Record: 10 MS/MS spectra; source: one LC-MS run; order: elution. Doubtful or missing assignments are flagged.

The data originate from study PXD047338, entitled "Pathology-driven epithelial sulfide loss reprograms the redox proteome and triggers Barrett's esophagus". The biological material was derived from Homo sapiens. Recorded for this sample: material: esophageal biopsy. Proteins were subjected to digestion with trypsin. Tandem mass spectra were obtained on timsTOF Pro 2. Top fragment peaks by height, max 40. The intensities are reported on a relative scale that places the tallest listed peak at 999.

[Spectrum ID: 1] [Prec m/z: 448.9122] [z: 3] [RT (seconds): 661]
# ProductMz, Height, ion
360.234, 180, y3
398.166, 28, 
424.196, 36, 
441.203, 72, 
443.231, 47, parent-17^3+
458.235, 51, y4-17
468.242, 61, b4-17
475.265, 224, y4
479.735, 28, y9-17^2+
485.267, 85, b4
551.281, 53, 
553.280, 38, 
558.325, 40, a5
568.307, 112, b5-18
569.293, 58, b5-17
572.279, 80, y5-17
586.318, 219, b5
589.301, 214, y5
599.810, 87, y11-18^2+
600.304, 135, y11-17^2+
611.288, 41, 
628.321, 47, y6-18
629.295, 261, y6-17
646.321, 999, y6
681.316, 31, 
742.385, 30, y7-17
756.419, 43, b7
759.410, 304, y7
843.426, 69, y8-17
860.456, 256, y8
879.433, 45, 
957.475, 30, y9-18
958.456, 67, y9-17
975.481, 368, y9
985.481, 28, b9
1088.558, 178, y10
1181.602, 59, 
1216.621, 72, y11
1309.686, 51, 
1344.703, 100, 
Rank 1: KQLDTLGNDKGR
Reliability: very high
Next best: n/a
Precursor error: -0.7 ppm
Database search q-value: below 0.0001
Neutral mass: 1343.715 Da
Residues the ladder does not order: K10-R12

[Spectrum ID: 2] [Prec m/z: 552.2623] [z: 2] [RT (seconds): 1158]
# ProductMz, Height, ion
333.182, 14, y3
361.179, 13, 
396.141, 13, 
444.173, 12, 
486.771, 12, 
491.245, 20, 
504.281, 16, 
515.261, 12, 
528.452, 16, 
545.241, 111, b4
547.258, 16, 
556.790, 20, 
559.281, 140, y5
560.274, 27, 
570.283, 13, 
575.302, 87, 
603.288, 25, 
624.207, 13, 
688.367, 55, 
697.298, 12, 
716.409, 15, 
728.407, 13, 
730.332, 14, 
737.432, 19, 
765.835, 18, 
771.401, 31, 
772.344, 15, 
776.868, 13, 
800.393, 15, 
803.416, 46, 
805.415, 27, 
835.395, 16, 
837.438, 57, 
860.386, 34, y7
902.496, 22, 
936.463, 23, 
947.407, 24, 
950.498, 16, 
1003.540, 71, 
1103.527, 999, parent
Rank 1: SRWDPETGR
Reliability: high
Next best: n/a
Precursor error: -5.0 ppm
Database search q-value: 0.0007
Neutral mass: 1102.510 Da
Residues the ladder does not order: S1-R2, W3-D4, P5-E6, T7-R9

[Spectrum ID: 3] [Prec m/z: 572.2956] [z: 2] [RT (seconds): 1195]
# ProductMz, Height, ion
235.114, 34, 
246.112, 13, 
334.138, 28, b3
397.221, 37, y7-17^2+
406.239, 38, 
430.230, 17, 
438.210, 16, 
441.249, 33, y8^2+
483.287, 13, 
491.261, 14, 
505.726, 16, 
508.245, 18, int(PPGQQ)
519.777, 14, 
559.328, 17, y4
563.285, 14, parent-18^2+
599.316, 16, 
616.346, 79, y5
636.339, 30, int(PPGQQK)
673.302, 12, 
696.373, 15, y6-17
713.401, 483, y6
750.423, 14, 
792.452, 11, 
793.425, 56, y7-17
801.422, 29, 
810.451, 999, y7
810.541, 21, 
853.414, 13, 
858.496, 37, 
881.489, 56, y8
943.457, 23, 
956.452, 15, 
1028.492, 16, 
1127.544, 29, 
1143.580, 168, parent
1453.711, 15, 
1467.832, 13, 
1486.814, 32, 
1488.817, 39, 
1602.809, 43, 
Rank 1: DFAPPGQQKR
Reliability: very high
Next best: n/a
Precursor error: -5.8 ppm
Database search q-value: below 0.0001
Neutral mass: 1142.577 Da
Residues the ladder does not order: D1-F2, Q7-R10

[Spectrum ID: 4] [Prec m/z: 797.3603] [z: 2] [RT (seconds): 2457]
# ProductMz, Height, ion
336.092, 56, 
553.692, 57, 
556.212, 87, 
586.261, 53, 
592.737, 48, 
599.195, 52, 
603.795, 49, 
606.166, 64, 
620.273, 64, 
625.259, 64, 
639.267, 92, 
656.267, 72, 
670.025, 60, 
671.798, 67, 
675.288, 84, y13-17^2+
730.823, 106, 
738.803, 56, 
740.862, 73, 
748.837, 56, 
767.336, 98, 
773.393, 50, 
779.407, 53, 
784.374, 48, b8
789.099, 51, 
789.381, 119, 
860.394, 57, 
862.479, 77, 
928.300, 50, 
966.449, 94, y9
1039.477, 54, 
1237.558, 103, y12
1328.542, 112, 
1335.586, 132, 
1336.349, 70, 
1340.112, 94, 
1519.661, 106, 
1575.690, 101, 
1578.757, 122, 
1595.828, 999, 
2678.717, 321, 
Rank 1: VQEAEAGVWGM(ox)SEGK
Reliability: low
Next best: n/a
Neutral mass: 1592.706 Da

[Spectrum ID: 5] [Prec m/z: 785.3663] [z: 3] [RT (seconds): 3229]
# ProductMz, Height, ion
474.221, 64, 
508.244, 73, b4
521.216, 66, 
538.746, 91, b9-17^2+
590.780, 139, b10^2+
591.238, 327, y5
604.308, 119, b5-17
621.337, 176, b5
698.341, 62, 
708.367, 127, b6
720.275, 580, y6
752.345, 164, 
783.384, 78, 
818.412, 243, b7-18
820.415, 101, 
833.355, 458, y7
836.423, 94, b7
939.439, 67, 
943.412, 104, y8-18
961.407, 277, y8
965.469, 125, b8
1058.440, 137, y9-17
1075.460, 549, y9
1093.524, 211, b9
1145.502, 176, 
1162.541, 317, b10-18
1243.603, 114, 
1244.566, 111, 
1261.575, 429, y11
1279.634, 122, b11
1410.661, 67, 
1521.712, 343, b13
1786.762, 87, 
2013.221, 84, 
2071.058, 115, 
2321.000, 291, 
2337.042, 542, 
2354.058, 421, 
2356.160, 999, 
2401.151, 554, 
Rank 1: QHELLSQEQSVNQLEDDGER
Reliability: very high
Next best: n/a
Precursor error: -0.5 ppm
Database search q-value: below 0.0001
Neutral mass: 2353.077 Da
Residues the ladder does not order: Q1-L4, D16-R20

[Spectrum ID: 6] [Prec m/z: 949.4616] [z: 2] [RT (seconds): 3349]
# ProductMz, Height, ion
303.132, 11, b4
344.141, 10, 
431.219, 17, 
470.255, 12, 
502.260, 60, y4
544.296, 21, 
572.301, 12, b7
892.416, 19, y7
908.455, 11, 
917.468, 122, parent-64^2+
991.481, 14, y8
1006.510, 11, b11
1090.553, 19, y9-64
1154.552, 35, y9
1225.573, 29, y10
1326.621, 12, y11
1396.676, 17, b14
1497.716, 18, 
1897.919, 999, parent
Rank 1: GSSAVGLTAYVM(ox)KDPETR
Reliability: high
Next best: n/a
Precursor error: -8.7 ppm
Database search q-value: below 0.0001
Neutral mass: 1896.909 Da
Residues the ladder does not order: G1-A4, V5-L7, M12-D14, P15-R18

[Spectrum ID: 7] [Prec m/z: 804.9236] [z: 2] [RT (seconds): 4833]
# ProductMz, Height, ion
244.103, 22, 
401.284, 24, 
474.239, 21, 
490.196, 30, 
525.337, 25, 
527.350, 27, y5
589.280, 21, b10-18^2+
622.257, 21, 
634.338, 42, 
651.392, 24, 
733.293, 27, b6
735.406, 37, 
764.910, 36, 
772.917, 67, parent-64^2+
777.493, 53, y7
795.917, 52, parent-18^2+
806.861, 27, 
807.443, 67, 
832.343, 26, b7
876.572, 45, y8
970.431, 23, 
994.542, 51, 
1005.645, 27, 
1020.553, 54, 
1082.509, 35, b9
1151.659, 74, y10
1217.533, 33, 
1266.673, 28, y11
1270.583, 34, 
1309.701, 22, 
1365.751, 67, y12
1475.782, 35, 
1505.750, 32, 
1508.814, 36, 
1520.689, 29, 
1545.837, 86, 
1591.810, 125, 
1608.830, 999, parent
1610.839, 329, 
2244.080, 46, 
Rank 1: NEVDM(ox)QVLHLLGPK
Reliability: high
Next best: n/a
Precursor error: -0.9 ppm
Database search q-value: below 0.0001
Neutral mass: 1607.833 Da
Residues the ladder does not order: N1-E2, M5-Q6, L8-H9, L10-K14

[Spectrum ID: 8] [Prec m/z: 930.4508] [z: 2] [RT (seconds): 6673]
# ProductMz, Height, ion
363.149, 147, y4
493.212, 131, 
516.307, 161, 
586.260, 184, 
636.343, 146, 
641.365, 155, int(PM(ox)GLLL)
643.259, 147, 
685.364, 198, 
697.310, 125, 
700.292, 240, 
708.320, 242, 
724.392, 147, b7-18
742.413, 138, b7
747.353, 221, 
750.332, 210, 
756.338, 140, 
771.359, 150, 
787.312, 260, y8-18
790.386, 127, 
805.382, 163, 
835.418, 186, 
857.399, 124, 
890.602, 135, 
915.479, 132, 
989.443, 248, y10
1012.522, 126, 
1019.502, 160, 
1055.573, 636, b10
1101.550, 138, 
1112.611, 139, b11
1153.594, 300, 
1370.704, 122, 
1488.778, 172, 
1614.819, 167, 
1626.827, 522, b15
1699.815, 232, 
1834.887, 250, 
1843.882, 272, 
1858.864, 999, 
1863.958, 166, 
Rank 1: TPM(ox)GLLLEALGQEQEAGS
Reliability: high
Next best: n/a
Precursor error: -6.0 ppm
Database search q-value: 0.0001
Neutral mass: 1858.887 Da
Residues the ladder does not order: T1-L7, A9-L10, Q12-Q14, A16-S18

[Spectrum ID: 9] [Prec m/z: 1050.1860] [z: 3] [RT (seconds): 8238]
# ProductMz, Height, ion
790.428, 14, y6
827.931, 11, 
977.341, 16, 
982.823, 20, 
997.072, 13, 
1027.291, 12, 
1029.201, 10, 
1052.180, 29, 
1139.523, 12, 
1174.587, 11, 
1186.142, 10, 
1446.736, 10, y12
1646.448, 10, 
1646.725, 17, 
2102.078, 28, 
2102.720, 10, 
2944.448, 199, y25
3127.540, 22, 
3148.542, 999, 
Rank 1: GFPTDATLDDIKEWLEDKGQVLNIQM(ox)R
Reliability: low
Next best: n/a
Neutral mass: 3147.536 Da

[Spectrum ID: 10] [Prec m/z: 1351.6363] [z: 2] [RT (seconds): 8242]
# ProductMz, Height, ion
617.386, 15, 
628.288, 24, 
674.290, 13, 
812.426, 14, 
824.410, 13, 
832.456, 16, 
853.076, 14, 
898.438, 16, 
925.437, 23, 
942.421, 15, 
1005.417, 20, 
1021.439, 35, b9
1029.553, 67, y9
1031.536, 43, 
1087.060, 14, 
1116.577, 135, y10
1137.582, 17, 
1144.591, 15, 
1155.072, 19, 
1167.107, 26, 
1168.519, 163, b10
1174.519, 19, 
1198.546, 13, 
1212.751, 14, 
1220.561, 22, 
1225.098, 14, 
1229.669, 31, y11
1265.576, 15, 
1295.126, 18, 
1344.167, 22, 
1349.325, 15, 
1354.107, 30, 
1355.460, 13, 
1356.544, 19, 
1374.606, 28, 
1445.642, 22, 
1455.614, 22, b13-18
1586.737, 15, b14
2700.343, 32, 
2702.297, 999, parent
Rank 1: TVVDESENFFSAFLSPTDVQTIQK
Reliability: low
Next best: n/a
Neutral mass: 2701.258 Da